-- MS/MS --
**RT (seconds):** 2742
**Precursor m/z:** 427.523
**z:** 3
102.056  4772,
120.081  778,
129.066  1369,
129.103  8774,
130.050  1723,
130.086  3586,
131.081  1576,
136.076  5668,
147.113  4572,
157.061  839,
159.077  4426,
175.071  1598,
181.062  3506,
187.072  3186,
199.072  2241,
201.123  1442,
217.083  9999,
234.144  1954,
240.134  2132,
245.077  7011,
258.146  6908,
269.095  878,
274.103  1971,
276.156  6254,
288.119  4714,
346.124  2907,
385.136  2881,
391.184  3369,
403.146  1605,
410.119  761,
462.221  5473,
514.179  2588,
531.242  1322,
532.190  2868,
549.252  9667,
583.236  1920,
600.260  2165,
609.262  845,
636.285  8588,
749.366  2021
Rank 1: DETGELSSADEK
Certainty: 0.99
Elemental formula: C50H81N13O26; Bonds covered: 10 of 11; Protein's organism: Homo sapiens; Order not shown by the fragments: D1-E2
Interpreted peaks: 147.11: y1 +K; 276.16: y2 +E; 391.18: y3 +D; 462.22: y4 +A; 549.25: y5 +S; 636.29: y6 +S; 749.37: y7 +L; 245.08: b2 +DE; 346.12: b3 +T; 403.15: b4 +G; 532.19: b5 +E; 129.10: y1-18; 130.09: y1-17; 258.15: y2-18; 531.24: y5-18; 385.14: b4-18; 514.18: b5-18; 217.08: a2; 131.08: internal TG-28; 157.06: internal SS-18; 159.08: internal TG; 175.07: internal SS; 187.07: internal GE; 201.12: internal LS; 274.10: internal SAD; 288.12: internal ETG; 102.06: imm E

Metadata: The sample was obtained from Homo sapiens. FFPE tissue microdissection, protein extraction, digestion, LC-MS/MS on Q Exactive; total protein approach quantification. Recorded for this sample: material: colorectal tissue, microdissected cells (FFPE); clinical group: cancer. The protease here was trypsin. Method used for fragmentation: HCD.